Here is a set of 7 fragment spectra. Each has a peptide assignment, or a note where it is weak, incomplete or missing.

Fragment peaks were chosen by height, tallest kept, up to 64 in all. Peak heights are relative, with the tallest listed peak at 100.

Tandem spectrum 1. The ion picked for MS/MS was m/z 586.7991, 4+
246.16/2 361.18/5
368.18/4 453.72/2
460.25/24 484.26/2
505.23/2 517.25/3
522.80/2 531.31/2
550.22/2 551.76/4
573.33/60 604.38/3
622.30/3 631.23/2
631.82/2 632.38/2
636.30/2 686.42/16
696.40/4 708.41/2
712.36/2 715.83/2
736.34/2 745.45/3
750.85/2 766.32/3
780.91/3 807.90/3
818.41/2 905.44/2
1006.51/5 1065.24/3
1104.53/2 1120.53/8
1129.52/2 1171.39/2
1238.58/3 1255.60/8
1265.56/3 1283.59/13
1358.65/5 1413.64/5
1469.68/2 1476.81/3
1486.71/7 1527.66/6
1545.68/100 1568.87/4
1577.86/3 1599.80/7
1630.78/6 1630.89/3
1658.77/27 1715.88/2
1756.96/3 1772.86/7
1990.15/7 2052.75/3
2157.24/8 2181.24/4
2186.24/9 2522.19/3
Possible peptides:
- PGSSHRPWQSYFDLILVDAR - 99%
Error: -3.7 ppm
Intensity explained: 63%
Organism: Mus musculus
Assignments: 246.16 = y2; 361.18 = y3; 460.25 = y4; 517.25 = b9^2+; 551.76 = b10-18^2+; 573.33 = y5; 622.30 = b6; 686.42 = y6; 715.83 = b12^2+; 905.44 = b8; 1120.53 = b10; 1283.59 = b11; 1413.64 = b12-17; 1545.68 = b13; 1630.78 = a14; 1658.77 = b14

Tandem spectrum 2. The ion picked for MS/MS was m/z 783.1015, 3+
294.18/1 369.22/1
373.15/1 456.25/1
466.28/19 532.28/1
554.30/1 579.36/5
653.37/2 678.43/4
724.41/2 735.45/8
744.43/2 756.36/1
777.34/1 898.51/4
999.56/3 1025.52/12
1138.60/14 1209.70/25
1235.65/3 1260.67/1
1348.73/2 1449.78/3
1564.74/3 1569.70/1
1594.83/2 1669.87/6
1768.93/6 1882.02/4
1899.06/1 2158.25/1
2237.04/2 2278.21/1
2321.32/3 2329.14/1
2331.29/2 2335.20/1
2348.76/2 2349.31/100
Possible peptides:
- RPGSGVVAWDIPITYGVLPPPR - 99%
Error: -0.9 ppm
Intensity explained: 51%
Organism: Mus musculus
Assignments: 369.22 = y3; 373.15 = internal AWD; 466.28 = y4; 532.28 = internal PITYG; 554.30 = b6; 579.36 = y5; 653.37 = b7; 678.43 = y6; 724.41 = b8; 735.45 = y7; 898.51 = y8; 999.56 = y9; 1025.52 = b10; 1138.60 = b11; 1209.70 = y11; 1235.65 = b12; 1348.73 = b13; 1449.78 = b14; 1594.83 = b15-18; 1669.87 = b16; 1768.93 = b17; 1882.02 = b18

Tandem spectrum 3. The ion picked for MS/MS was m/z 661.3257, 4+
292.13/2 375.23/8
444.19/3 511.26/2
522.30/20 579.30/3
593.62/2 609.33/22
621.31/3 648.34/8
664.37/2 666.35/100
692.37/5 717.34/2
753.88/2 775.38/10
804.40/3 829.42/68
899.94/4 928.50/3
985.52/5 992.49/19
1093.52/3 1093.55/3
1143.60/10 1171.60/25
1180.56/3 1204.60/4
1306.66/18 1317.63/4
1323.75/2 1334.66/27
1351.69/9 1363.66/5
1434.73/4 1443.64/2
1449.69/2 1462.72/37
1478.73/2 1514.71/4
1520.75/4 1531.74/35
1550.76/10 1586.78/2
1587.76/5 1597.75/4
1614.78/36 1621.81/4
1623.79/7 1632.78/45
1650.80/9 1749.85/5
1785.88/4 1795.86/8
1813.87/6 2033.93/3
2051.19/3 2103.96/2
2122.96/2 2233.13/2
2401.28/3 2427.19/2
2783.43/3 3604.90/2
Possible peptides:
- VNIDHLHVGWYQSTYYGSFVTR - 99%
Error: +0.9 ppm
Intensity explained: 77%
Organism: Mus musculus
Assignments: 292.13 = internal YQ; 375.23 = y3; 522.30 = y4; 579.30 = b5; 609.33 = y5; 648.34 = y6-18; 666.35 = y6; 692.37 = b6; 775.38 = b13^2+; 829.42 = b7; 928.50 = b8; 985.52 = b9; 992.49 = y8; 1093.52 = y9; 1143.60 = a10; 1171.60 = b10; 1180.56 = y10; 1306.66 = a11; 1317.63 = b11-17; 1334.66 = b11; 1434.73 = a12; 1462.72 = b12; 1531.74 = b13-18; 1632.78 = b14-18; 1650.80 = b14; 1785.88 = a15; 1795.86 = b15-18; 1813.87 = b15; 2033.93 = b17; 2103.96 = b18-17

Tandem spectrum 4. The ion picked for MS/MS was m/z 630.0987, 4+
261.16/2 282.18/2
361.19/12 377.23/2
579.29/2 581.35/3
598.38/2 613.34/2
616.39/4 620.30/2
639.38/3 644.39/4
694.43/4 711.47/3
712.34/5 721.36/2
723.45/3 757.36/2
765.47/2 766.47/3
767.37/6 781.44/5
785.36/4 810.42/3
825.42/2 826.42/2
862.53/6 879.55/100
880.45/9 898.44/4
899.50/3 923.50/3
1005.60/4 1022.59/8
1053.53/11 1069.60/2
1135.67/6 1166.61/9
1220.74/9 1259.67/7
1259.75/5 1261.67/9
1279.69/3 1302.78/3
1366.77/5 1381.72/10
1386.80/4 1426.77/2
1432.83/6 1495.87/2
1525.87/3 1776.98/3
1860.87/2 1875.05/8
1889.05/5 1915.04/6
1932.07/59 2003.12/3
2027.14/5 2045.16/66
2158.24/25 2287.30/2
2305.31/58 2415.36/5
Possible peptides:
- RLFNLHLAGLPPGHILFSGVSDR at M+1 - 85%
Intensity explained: 11%
Organism: Mus musculus
Assignments: 616.39 = a5; 620.30 = y6; 644.39 = b5; 767.37 = y7; 781.44 = b6; 880.45 = y8; 1022.59 = b9; 1135.67 = b10; 1381.72 = y13; 1386.80 = b13

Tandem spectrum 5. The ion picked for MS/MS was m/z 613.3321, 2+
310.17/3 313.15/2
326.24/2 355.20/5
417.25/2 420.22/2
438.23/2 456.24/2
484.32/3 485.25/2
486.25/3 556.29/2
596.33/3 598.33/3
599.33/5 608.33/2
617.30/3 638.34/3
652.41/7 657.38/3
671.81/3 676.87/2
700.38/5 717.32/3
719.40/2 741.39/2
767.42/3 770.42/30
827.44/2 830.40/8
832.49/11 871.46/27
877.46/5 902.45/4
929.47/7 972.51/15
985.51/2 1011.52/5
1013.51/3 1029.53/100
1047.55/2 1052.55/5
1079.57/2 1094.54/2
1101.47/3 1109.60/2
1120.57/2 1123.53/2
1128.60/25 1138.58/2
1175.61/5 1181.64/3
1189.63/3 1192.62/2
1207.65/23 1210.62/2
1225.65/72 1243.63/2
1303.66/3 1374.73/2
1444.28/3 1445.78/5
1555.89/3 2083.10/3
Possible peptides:
- PVGTTATLYFR - 99%
Error: -0.5 ppm
Intensity explained: 61%
Organism: Mus musculus
Assignments: 355.20 = b4; 438.23 = b5-18; 456.24 = b5; 485.25 = y3; 556.29 = y10-17^2+; 598.33 = y4; 770.42 = y6; 871.46 = y7; 972.51 = y8; 1011.52 = y9-18; 1029.53 = y9; 1128.60 = y10; 1225.65 = precursor

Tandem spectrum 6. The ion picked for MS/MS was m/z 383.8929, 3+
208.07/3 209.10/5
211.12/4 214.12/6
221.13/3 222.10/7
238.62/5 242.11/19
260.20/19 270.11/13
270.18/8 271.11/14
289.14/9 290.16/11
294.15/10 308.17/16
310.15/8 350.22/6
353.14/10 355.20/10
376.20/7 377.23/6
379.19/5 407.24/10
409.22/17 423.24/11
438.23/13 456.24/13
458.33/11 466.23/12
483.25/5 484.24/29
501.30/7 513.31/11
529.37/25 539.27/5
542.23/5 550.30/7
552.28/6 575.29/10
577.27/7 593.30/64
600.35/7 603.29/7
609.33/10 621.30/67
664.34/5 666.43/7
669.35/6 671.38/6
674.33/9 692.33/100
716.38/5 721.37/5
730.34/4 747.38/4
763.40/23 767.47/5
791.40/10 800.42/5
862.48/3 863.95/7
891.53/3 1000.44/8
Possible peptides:
- GT(-18.01)EITHAVVIK - 65%
- GTE(-18.01)ITHAVVIK - 15%
- GTEIT(-18.01)HAVVIK - 5%
The peaks do not settle the modification site.
Organism: Mus musculus
Assignments under the best match: 209.10 = internal HA; 242.11 = a3; 260.20 = y2; 270.11 = b3; 270.18 = internal AVV; 308.17 = internal HAV; 310.15 = internal THA; 407.24 = internal HAVV; 409.22 = internal THAV; 423.24 = internal ITHA; 456.24 = a5; 458.33 = y4; 466.23 = b5-18; 484.24 = b5; 529.37 = y5; 593.30 = a6; 603.29 = b6-18; 621.30 = b6; 664.34 = a7; 666.43 = y6; 674.33 = b7-18; 692.33 = b7; 763.40 = a8; 767.47 = y7; 791.40 = b8

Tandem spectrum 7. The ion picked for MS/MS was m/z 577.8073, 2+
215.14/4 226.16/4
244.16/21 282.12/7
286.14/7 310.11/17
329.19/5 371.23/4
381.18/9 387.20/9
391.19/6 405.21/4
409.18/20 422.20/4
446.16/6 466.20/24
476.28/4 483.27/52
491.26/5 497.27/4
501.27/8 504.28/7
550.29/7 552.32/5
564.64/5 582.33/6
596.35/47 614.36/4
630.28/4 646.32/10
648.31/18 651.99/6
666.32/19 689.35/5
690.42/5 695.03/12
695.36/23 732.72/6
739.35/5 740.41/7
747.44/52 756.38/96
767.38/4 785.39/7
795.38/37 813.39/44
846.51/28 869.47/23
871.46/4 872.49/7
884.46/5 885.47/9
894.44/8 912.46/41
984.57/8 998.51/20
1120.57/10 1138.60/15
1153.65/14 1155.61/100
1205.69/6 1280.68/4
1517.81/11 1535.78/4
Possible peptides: no peptide assigned

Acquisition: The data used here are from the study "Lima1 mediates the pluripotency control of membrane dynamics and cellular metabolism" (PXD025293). Biological source: Mus musculus. Digest: trypsin. MS instrument: timsTOF Pro. Fragments with a clear isotope pattern were recalculated as singly charged ions.